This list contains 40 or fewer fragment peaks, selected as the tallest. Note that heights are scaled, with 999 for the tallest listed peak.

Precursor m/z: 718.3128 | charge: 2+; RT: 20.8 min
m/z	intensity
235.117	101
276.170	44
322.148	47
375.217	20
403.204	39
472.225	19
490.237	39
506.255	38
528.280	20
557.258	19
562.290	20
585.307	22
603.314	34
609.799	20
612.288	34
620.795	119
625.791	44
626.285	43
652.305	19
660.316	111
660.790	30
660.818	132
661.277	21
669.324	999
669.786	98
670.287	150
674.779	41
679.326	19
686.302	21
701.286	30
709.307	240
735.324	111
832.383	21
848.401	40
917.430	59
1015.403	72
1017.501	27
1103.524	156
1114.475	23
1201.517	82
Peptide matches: {"PHSVS[Phospho]LNDTETR": "99%"}
Modifications: phosphorylation on S5
Formula: C55H91N18O25P
Intensity explained: 79%
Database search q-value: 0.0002
From protein: Vesicle-associated membrane protein-associated protein A (VAPA, Q9P0L0)
Species: Homo sapiens
Neutral mass: 1434.611 Da
Order taken from the database: N7-D8, T9-E10, T11-R12
Fragment ions: b2 = 235.117 | y2 = 276.170 | b3 = 322.148 | b4-H2O = 403.204 | b5-H3PO4 = 490.237 | y4 = 506.255 | b6-H3PO4 = 603.314 | y11-H3PO4²⁺ = 620.795 | y11-H2O²⁺ = 660.790 | y11-NH3²⁺ = 661.277 | precursor-H3PO4²⁺ = 669.324 | y11²⁺ = 669.786 | y11²⁺+i = 670.287 | precursor-H2O²⁺ = 709.307 | y6 = 735.324 | b8-H3PO4 = 832.383 | y7 = 848.401 | y8-H3PO4 = 917.430 | y8 = 1015.403 | y10-H3PO4 = 1103.524 | y9 = 1114.475 | y10 = 1201.517

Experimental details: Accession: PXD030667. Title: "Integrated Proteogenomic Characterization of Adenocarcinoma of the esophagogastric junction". organism=Homo sapiens. Tissue ground in liquid nitrogen, Triton X-100 lysis, TCA precipitation, trypsin digestion; IMAC phosphopeptide enrichment for phosphoproteome; nanoElute nanoLC on 25 cm C18 column, timsTOF Pro in PASEF mode. For digestion, trypsin was used.